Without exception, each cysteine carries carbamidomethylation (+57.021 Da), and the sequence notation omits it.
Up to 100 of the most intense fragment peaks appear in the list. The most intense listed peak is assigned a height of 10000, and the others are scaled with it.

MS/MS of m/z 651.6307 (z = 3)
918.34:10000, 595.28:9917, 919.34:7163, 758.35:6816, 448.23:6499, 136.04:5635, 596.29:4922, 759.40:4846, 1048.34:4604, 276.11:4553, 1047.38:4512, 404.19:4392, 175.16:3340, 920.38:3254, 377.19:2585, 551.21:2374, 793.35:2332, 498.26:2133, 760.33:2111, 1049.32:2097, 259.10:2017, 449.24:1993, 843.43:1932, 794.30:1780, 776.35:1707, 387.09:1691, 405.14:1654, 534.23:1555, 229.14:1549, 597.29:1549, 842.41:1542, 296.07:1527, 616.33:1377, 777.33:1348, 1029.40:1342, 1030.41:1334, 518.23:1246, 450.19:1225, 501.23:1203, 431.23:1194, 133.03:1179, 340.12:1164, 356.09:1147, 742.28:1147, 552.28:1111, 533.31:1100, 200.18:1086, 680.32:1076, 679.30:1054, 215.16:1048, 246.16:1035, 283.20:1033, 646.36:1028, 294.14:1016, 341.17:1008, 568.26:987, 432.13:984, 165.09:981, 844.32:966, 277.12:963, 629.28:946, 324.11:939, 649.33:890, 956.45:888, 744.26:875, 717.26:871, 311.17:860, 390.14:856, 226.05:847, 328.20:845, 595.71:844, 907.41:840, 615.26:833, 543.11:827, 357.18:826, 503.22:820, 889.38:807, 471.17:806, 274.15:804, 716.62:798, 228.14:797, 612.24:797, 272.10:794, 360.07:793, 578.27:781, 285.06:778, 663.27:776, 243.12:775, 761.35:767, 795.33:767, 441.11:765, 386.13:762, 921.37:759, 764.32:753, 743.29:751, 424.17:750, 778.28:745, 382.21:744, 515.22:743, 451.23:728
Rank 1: FQQFQNLECYFAMAR (99%)
PTMs: only the fixed ones
Chemical formula: C88H125N23O24S2
Theoretical neutral mass: 1951.8709 Da
Precursor error: -0.3 ppm
Bonds covered: 13 of 14
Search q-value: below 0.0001
Source protein: 5-methyltetrahydropteroyltriglutamate--homocysteine methyltransferase (metE, Q117R7)
Position in protein: 84-98
Neutral mass: 1951.870 Da
Order taken from the database: F1-Q2
Peaks accounted for:
| m/z | ion |
|---|---|
| 918.34 | y7 |
| 595.28 | y5 |
| 919.34 | y7 13C |
| 758.35 | y6 |
| 448.23 | y4 |
| 136.04 | Imm-Y |
| 276.11 | b2 |
| 1047.38 | y8 |
| 404.19 | b3 |
| 175.16 | y1 |
| 377.19 | y3 |
| 551.21 | b4 |
| 793.35 | b6 |
| 259.10 | b2-NH3 |
| 449.24 | y4 13C |
| 776.35 | b6-NH3 |
| 405.14 | b3 13C |
| 534.23 | b4-NH3 |
| 229.14 | y2-NH3 |
| 518.23 | b8^2 |
| 431.23 | y4-NH3 |
| 552.28 | b4 13C |
| 679.30 | b5 |
| 246.16 | y2 |
| 228.14 | y2-H2O |
| 360.07 | y3-NH3 |
| 578.27 | y5-NH3 |
| 386.13 | b3-H2O |
| 515.22 | y8-H2O^2 |

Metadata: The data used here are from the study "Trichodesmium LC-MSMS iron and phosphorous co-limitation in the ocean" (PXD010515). Taxon: Trichodesmium erythraeum IMS101. Sample details: strain: IMS101. Proteolysis: trypsin. The peptides were measured on Orbitrap Fusion. Fragment m/z values are accurate only to about 0.5.